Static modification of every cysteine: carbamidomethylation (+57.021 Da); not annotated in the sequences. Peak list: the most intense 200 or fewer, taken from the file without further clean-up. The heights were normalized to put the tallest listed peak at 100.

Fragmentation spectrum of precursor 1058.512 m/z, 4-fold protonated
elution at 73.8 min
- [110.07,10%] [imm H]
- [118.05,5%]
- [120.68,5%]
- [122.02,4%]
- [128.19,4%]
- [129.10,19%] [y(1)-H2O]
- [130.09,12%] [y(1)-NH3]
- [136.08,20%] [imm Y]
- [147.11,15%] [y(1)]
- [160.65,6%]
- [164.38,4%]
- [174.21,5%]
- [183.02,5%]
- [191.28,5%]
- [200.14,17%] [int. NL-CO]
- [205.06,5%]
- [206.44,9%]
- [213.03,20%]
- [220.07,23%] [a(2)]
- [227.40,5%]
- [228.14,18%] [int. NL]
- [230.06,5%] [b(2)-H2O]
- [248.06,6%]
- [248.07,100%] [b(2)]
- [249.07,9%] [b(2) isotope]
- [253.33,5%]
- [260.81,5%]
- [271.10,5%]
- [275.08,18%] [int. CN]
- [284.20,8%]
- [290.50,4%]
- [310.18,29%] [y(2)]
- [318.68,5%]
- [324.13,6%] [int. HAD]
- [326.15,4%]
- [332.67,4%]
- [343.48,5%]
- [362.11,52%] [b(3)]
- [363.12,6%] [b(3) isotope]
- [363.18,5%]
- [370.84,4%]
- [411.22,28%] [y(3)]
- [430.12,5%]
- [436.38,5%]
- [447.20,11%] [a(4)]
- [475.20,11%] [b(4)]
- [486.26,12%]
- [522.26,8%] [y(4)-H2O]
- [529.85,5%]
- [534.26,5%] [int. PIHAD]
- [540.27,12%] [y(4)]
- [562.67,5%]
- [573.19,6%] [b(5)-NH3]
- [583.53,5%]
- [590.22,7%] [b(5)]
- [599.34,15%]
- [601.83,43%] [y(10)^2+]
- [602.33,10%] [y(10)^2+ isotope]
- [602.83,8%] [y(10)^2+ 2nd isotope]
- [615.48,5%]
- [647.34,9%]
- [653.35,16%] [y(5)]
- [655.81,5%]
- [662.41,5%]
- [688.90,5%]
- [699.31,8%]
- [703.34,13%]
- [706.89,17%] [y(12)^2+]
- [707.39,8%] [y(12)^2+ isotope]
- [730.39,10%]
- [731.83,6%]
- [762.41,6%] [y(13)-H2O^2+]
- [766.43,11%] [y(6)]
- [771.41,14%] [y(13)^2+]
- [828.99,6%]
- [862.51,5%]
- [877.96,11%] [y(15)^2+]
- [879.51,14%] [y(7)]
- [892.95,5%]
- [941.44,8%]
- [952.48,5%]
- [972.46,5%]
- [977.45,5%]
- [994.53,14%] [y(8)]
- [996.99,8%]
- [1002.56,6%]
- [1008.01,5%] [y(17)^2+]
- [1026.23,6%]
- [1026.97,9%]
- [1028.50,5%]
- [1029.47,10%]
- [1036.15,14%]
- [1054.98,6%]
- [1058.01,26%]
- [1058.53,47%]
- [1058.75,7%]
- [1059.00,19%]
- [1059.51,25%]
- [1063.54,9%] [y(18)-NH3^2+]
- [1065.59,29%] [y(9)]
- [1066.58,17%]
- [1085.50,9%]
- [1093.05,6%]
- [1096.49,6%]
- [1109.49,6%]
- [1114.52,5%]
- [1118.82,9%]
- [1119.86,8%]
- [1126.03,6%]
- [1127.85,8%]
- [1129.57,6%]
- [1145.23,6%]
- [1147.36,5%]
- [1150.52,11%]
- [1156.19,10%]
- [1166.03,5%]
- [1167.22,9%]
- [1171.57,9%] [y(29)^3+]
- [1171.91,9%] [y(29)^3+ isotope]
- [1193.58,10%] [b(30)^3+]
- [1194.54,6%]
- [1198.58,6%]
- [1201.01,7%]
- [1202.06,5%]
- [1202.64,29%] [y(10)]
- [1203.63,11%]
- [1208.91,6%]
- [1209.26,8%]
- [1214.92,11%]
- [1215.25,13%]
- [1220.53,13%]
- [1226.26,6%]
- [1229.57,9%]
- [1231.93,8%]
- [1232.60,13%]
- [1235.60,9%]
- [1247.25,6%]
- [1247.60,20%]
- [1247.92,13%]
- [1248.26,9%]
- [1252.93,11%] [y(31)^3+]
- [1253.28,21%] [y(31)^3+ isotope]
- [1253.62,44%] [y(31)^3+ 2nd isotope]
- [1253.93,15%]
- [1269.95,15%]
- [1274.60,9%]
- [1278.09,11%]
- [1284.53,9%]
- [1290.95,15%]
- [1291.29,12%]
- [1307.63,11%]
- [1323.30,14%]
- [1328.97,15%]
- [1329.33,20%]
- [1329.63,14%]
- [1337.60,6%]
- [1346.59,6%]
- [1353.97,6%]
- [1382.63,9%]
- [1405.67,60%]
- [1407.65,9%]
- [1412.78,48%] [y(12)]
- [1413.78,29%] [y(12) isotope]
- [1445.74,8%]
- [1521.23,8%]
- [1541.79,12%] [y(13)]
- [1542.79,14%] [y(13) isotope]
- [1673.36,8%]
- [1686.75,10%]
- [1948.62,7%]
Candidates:
#1 SCNLDEQQELVERDDEKQLM(ox)NVEPIHADILLETYK, probability 0.99
Formula: C179H288N48O66S2; Monoisotopic mass: 4230.0097 Da; Bonds covered: 19 of 34; Protein match: Receptor-type tyrosine-protein phosphatase C (PTPRC, P08575); Location: 609-643; Organism: Homo sapiens; Residues the ladder does not order: S1-C2, Q7-Q18, L19-M20, N21-V22, P24-I25

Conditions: Species sampled: Homo sapiens. The sample: clinical group: histologically normal; time: adult; material: B cells; extract: SDS-PAGE gel protein fractionation; method: gel fractionation, LTQ Orbitrap Elite; fraction: 03. enzyme=trypsin. MS2 fragmentation method: HCD.